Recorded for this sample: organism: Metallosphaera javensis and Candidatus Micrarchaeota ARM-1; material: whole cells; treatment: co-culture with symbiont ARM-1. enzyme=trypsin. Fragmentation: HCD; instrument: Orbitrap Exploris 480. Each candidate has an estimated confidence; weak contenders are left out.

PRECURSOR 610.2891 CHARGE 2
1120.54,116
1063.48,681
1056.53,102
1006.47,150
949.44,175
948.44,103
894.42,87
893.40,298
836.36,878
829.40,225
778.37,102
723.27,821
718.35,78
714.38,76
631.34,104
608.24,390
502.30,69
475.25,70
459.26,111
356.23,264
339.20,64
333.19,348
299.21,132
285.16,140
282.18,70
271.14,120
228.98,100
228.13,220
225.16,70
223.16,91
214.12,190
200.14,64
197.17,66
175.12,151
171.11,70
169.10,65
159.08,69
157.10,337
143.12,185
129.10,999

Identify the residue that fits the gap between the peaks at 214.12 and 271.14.
Measured gap 57.02 versus residue mass 57.02: a match to glycine (G).

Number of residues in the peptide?
Its length is 12 residues.

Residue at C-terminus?
R (arginine).

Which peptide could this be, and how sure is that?
1. GVGGLLDC(cam)DGTR: 99%

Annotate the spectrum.
a2 = 129.10, int(GL-CO) = 143.12, b2 = 157.10, int(GT) = 159.08, int(GL) = 171.11, y1 = 175.12, b3 = 214.12, int(GGL) = 228.13, b4 = 271.14, y3 = 333.19, y5 = 608.24, y6 = 723.27, y7 = 836.36, y8 = 949.44, y9 = 1006.47, y10 = 1063.48

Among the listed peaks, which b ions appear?
b2, b3 and b4.

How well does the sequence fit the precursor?
Calc. m/z 610.2904, error -2.2 ppm.

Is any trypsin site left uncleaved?
Count: 0.

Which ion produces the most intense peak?
The identity of the m/z 129.10 peak is a2: the first 2 residues (GV), charge 1+, minus CO.